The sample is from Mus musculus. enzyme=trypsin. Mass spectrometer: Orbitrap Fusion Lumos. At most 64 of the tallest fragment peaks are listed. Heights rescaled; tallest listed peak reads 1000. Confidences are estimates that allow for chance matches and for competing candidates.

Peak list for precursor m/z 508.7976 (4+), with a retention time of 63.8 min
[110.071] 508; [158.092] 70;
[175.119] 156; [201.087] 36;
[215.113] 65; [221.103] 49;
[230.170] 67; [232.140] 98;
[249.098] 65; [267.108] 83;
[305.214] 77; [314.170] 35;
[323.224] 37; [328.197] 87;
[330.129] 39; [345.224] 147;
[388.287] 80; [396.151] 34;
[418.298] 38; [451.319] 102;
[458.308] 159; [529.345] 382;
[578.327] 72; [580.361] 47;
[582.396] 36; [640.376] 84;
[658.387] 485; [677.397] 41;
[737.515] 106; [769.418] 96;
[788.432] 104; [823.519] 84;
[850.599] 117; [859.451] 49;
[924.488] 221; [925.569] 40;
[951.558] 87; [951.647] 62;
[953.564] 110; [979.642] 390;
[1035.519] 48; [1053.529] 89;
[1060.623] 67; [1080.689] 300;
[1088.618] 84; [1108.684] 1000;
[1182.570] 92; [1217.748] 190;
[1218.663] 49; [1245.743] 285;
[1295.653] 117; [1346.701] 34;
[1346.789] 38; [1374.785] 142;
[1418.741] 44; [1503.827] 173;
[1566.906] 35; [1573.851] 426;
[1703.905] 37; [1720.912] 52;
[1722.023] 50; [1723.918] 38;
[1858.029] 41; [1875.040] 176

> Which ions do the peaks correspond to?
175.119 (y(1) +R); 232.140 (y(2) +G); 345.224 (y(3) +L); 458.308 (y(4) +L); 529.345 (y(5) +A); 658.387 (y(6) +E); 924.488 (y(8) +HE); 1053.529 (y(9) +E); 1182.570 (y(10) +E); 1295.653 (y(11) +L); 737.515 (b(1) +[TMTpro]-K[TMTpro]); 850.599 (b(2) +L); 979.642 (b(3) +E); 1108.684 (b(4) +E); 1245.743 (b(5) +H); 1374.785 (b(6) +E); 1503.827 (b(7) +E); 158.092 (y(1)-NH3); 215.113 (y(2)-NH3); 328.197 (y(3)-NH3); 640.376 (y(6)-H2O); 769.418 (y(7)-H2O); 1035.519 (y(9)-H2O); 951.647 (a(3)); 1080.689 (a(4)); 1217.748 (a(5)); 1346.789 (a(6)); 201.087 (int EA); 249.098 (int EH-H2O); 267.108 (int EH); 314.170 (int EAL); 330.129 (int EEA); 396.151 (int EEH); 110.071 (imm. H); 305.214 (intact tag)

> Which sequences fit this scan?
[TMTpro]-K[TMTpro]LEEHEEALLGR
Probability: 99%